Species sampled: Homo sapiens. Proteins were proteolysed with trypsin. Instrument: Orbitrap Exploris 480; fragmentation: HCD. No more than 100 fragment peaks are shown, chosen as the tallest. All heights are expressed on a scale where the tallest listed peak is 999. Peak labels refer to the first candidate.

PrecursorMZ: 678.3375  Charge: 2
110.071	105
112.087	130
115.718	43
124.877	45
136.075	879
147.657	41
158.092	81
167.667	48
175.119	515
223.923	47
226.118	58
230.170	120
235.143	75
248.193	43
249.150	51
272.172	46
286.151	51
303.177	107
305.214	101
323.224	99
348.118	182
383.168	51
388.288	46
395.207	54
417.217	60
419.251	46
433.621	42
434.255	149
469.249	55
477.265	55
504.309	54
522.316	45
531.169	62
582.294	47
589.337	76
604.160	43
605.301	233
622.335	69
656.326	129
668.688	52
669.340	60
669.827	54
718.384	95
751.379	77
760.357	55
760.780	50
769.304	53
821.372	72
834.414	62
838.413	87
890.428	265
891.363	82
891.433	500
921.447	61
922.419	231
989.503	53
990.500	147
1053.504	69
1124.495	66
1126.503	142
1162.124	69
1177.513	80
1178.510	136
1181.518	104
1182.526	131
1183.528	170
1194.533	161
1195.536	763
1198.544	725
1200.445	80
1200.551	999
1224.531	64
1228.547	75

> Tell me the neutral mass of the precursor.
With 1.00728 as the proton mass, (m/z − 1.00728) × 2 = 1354.660 Da.

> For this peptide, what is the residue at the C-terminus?
It is arginine (R).

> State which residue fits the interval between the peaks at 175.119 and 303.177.
The spacing of 128.058 matches glutamine (Q), whose residue mass is 128.059.

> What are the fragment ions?
175.119 y1 +R, 303.177 y2 +Q, 417.217 y3 +N, 605.301 y5 +ST, 821.372 y7 +SE, 922.419 y8 +T, 434.255 b1 +(+304.21)-Q(+0.98), 622.335 b3 +TS, 751.379 b4 +E, 838.413 b5 +S, 1053.504 b7 +TN, 158.092 y1-NH3, 286.151 y2-NH3, 921.447 b6-H2O, 669.340 parent-H2O(2+), 669.827 parent-NH3(2+), 112.087 immonium R-NH3, 305.214 whole tag

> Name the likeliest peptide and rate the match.
* (+304.21)-Q(+0.98)TSESTNQR	high, 99%

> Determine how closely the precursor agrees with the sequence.
We calculate m/z 678.3397, so the error is -3.3 ppm.

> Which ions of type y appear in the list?
y1, y2, y3, y5, y7 and y8.

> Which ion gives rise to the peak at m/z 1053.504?
The peak at m/z 1053.504 comes from b7, that is, the first 7 residues (QTSESTN), charge 1+.